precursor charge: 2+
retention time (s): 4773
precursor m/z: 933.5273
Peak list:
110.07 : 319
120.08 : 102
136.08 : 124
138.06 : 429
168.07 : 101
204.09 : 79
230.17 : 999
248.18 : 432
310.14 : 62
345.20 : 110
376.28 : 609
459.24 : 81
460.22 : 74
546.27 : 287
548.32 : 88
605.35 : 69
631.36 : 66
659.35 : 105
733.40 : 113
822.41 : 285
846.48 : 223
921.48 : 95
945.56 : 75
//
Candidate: (tmt)-DNSIYVVANIGDK(tmt) [0.99]
Monoisotopic mass: 1865.0300 Da; Precursor error: +5.4 ppm; Intensity explained: 64%; Bond coverage: 9 of 12; Stretches of unproven order: A8-I10, G11-D12
Annotation: 136.08 [imm(Y)]; 230.17 [whole tag]; 345.20 [b1]; 376.28 [y1]; 459.24 [b2]; 546.27 [b3]; 548.32 [y3]; 631.36 [a4]; 659.35 [b4]; 822.41 [b5]; 846.48 [y6]; 921.48 [b6]; 945.56 [y7]

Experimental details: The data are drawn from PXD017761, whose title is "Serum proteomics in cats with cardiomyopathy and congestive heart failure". Derived from Felis catus. Experimental condition: material: serum. The enzyme used for digestion was trypsin. MS instrument: Q Exactive.